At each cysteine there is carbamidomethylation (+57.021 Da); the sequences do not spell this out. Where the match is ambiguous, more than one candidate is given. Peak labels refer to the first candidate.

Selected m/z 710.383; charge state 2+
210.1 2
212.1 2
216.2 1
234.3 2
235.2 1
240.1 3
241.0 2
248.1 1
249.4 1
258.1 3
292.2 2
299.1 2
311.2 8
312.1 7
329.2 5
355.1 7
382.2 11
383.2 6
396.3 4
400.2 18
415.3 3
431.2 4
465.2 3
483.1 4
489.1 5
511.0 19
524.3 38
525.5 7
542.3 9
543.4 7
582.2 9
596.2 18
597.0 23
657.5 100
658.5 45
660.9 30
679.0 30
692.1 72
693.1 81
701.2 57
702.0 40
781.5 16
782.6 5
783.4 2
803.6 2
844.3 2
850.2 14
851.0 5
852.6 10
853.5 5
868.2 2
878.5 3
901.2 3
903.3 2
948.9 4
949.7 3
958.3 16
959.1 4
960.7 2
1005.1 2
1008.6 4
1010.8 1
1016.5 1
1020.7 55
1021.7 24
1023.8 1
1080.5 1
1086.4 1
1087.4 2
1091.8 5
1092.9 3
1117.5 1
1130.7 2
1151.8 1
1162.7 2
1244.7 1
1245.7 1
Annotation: no ion series assigned
Assignment: not identified
Observed mass: 1418.751 Da

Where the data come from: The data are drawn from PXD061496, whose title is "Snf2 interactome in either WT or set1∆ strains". Taxonomy: Saccharomyces cerevisiae. Digestion was done with trypsin. Spectra were acquired on Orbitrap Fusion. Fragment masses are of low resolution, good to about 0.5 m/z.